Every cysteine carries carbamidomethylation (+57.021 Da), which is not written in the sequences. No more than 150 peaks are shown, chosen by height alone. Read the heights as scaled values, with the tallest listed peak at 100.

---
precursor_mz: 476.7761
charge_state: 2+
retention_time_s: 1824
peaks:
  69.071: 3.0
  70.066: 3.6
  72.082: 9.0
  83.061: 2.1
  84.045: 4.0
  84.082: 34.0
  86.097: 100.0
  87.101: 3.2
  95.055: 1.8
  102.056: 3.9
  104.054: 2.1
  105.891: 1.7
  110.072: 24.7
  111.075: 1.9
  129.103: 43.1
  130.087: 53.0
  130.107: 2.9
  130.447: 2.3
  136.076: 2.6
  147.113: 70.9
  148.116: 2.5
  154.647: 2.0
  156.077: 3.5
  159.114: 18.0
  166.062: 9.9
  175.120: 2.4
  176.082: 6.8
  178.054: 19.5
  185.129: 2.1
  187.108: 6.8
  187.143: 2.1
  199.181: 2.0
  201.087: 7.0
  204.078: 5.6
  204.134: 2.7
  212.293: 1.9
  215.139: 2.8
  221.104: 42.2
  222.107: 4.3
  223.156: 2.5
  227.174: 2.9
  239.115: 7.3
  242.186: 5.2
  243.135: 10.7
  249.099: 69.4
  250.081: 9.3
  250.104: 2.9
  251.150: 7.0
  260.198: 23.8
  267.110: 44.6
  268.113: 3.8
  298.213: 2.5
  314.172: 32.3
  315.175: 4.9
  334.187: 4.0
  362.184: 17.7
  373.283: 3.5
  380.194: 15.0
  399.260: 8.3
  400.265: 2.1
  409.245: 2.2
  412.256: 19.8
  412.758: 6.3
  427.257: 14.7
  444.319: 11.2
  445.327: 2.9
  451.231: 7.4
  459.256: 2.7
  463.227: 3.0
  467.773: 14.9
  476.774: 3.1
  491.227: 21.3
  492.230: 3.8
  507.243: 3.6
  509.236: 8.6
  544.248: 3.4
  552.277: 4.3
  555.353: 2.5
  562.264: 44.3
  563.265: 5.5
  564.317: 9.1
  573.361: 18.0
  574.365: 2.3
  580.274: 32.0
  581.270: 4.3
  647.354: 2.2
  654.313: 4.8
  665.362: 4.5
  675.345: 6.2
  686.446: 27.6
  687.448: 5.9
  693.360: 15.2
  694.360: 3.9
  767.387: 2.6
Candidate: EHLEALIK
Chance of being right: 99%
Error: -1.3 ppm
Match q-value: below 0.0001
Protein: NADP-dependent oxidoreductase domain-containing protein (FUG_LOCUS211449, A0A2H3GWQ3)
Observed mass: 951.538 Da
Residues the ladder does not order: none
Peak labels: 84.045 E-H2O immonium | 84.082 K-NH3 immonium | 86.097 L/I immonium | 87.101 L/I immonium M+1 | 102.056 a1 | 110.072 H immonium | 111.075 H immonium M+1 | 129.103 y1-H2O | 130.087 y1-NH3 | 130.107 y1-H2O M+1 | 147.113 y1 | 148.116 y1 M+1 | 185.129 internal AL | 199.181 internal LI-CO | 201.087 internal EA | 215.139 internal LE-CO | 223.156 internal HL-CO | 227.174 internal LI | 239.115 a2 | 242.186 y2-H2O | 243.135 internal LE | 249.099 b2-H2O | 250.104 b2-H2O M+1 | 251.150 internal HL | 260.198 y2 | 267.110 b2 | 268.113 b2 M+1 | 298.213 internal ALI | 314.172 internal LEA | 315.175 internal LEA M+1 | 362.184 b3-H2O | 373.283 y3 | 380.194 b3 | 412.256 y7^2+ | 412.758 y7^2+ M+1 | 427.257 internal LEAL | 444.319 y4 | 451.231 internal HLEA | 467.773 parent-H2O^2+ | 491.227 b4-H2O | 492.230 b4-H2O M+1 | 509.236 b4 | 552.277 a5 | 555.353 y5-H2O | 562.264 b5-H2O | 563.265 b5-H2O M+1 | 573.361 y5 | 574.365 y5 M+1 | 580.274 b5 | 665.362 a6 | 675.345 b6-H2O | 686.446 y6 | 687.448 y6 M+1 | 693.360 b6 | 694.360 b6 M+1

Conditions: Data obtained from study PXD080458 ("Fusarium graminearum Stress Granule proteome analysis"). Sample organism: Fusarium graminearum. Sample details: extract: stress granule-enriched fraction. Enzyme: trypsin. Note that the instrument was Q Exactive.